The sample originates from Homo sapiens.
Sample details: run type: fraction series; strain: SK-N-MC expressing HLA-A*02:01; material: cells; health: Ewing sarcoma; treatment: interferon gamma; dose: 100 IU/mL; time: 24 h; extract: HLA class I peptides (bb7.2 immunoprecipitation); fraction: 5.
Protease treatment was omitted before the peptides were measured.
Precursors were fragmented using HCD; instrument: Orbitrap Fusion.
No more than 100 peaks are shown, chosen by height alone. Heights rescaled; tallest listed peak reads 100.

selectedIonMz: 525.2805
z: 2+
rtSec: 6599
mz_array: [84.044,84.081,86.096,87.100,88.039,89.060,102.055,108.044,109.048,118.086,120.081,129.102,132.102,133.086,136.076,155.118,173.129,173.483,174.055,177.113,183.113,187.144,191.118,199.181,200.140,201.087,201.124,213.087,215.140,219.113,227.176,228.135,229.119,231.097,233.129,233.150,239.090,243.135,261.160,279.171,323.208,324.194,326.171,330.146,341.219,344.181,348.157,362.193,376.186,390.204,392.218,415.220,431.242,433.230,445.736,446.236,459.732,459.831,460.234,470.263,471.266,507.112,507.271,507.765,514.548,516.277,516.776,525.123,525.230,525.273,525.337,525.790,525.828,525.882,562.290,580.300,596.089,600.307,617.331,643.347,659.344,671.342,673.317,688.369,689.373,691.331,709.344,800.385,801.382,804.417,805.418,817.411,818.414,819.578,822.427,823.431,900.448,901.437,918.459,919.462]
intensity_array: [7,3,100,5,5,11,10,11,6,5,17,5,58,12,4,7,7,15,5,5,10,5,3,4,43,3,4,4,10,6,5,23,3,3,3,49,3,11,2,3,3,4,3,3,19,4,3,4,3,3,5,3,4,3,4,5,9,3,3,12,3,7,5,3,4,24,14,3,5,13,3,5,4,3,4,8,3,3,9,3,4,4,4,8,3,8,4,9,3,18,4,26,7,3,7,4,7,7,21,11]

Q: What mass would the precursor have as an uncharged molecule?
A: Mass (neutral) 1048.546 Da, computed as (m/z − 1.00728) × 2.

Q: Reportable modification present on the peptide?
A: The answer is no.

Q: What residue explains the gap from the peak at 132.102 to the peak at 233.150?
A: A residue mass of 101.048, that of threonine (T), matches the observed gap of 101.048.

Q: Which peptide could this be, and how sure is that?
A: NLLEFAETL
Est. probability: 99%
Not ruled out: none found

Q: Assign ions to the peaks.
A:
mz,ion
84.044,immonium E-H2O
86.096,immonium L/I
87.100,immonium L/I isotope
102.055,immonium E
120.081,immonium F
132.102,y1
191.118,int. FA-CO
199.181,int. LL-CO
200.140,a2
201.087,int. AE
213.087,int. ET-H2O
215.140,y2-H2O
219.113,int. FA
227.176,int. LL
228.135,b2
231.097,int. ET
233.150,y2
243.135,int. LE
323.208,b3-H2O
324.194,b3-NH3
330.146,int. EFA-H2O
341.219,b3
344.181,y3-H2O
348.157,int. EFA
362.193,y3
390.204,int. LEF
415.220,y4-H2O
433.230,y4
470.263,b4
471.266,b4 isotope
516.277,precursor-H2O^2+
516.776,precursor-H2O^2+ isotope
562.290,y5-H2O
580.300,y5
600.307,b5-NH3
617.331,b5
671.342,b6-NH3
688.369,b6
689.373,b6 isotope
691.331,y6-H2O
709.344,y6
800.385,b7-NH3
801.382,b7-NH3 isotope
804.417,y7-H2O
805.418,y7-H2O isotope
817.411,b7
818.414,b7 isotope
822.427,y7
823.431,y7 isotope
900.448,b8-H2O
901.437,b8-NH3
918.459,b8
919.462,b8 isotope

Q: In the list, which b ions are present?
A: b2, b3, b4, b5, b6, b7 and b8.

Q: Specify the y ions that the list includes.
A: y1, y2, y3, y4, y5, y6 and y7.